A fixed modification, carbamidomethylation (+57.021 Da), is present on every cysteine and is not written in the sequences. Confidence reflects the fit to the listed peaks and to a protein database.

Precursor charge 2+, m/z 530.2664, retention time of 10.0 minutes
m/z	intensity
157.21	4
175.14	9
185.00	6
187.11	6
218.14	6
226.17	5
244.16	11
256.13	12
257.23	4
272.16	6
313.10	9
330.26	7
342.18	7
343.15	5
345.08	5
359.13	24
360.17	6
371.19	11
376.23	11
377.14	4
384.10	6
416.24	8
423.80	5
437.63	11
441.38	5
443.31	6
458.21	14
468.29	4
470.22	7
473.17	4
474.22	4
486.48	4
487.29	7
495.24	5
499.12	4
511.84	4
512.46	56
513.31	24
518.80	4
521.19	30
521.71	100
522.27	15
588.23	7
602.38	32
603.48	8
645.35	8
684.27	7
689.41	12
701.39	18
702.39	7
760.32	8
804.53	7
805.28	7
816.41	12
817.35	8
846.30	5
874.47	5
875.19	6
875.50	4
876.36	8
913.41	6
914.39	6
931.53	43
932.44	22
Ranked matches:
- KDDVPEASAK	0.99
Molecular formula: C44H74N12O18 | Precursor error: -5.8 ppm | Intensity explained: 47%
Identified fragments: y2 (218.14); b2-H2O (226.17); b2 (244.16); b3-NH3 (342.18); b3 (359.13); b3 isotope (360.17); y4 (376.23); y4 isotope (377.14); b4 (458.21); y5-H2O (487.29); p-H2O 2+ (521.71); y6 (602.38); y6 isotope (603.48); y7 (701.39); y7 isotope (702.39); y8 (816.41); y8 isotope (817.35); y9 (931.53); y9 isotope (932.44)

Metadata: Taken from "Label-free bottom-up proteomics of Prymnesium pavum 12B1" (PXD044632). The biological material was derived from Prymnesium parvum. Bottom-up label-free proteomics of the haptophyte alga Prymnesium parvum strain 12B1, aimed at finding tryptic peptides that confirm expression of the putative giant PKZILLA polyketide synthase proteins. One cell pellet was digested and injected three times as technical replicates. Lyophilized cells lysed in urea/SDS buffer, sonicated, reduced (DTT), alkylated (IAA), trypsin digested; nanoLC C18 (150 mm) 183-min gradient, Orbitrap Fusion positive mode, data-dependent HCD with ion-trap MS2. Cleavage enzyme: trypsin. Tandem mass spectra were obtained on Orbitrap Fusion by means of CID fragmentation. Expect fragment mass errors of up to 0.5 m/z.